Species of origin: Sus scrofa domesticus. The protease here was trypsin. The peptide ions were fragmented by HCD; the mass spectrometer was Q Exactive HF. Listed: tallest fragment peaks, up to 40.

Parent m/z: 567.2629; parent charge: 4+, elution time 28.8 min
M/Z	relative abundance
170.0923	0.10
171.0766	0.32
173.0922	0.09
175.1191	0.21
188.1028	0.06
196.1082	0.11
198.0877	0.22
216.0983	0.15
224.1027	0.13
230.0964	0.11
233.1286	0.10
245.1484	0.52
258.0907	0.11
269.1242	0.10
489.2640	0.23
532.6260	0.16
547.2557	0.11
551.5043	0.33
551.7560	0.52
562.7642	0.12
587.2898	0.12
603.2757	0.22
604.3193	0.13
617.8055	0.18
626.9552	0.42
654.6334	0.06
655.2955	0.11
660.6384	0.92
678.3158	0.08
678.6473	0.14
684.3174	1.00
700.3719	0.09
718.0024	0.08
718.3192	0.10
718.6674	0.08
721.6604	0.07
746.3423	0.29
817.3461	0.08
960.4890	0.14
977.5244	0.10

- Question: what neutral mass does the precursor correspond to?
  In daltons, 2265.022, from (m/z − 1.00728) × 4.

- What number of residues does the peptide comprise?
  Residue count: 19.

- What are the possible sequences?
  [+57.0215]-GTATAC[+57.0215]RPC[+57.0215]PC[+57.0215]PYIDASRR
Confidence: 85%

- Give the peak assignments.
  internal-TA (173.09), y1 (175.12), a2 (188.10), b2-18 (198.09), b2 (216.10), internal-PC[+57.0215]-28 (230.10), y4^2 (245.15), internal-PC[+57.0215] (258.09), b3-18 (269.12), y8^2 (489.26), precursor-18^4 (562.76), y5-17 (587.29), y14^3 (603.28), y5 (604.32), y10^2 (617.81), y15^3 (626.96), y16^3 (660.64), y17^3 (684.32), y6-17 (700.37), y18^3 (718.00), y12^2 (746.34), y8-17 (960.49), y8 (977.52)

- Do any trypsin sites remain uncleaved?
  Yes: after R18 (1 in all).

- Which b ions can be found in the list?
  b2.